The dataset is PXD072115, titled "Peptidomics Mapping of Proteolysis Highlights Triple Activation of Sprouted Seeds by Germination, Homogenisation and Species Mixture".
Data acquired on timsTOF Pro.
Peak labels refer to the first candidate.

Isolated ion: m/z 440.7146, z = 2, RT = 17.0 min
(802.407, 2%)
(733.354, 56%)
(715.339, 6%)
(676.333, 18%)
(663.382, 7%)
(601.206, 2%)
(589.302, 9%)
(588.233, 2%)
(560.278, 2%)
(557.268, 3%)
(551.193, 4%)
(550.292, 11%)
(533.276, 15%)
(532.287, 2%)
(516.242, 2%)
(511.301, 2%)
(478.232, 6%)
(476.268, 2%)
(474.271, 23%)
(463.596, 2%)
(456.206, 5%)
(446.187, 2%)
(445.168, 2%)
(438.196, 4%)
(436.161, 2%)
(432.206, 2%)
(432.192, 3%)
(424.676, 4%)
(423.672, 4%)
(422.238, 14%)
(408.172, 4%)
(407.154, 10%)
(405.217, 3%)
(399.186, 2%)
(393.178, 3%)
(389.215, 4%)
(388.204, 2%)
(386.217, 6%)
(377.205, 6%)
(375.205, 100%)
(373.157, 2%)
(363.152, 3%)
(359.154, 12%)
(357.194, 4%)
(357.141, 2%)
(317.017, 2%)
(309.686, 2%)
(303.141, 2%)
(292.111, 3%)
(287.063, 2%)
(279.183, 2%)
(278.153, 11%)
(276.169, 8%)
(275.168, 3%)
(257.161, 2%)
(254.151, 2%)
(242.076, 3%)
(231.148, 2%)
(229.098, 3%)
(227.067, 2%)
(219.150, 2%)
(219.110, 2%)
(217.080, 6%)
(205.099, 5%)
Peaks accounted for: 278.153 y2 +MK; 375.205 y3 +P; 474.271 y4 +V; 589.302 y5 +D; 676.333 y6 +S; 733.354 y7 +G; 205.099 b2 +FG; 407.154 b4 +SD; 357.194 y3-H2O; 715.339 y7-H2O; 432.206 p-NH3++; 359.154 internal GSDV; 399.186 internal SDVP
Putative peptide: FGSDVPMK (prob. 0.99)
Calculated mass: 879.4160 Da
Mass error: -1.6 ppm
Bonds covered: 6 of 7
Neutral mass: 879.415 Da
Cleavage: one end was not made by the enzyme
Residues whose order the peaks leave open: M7-K8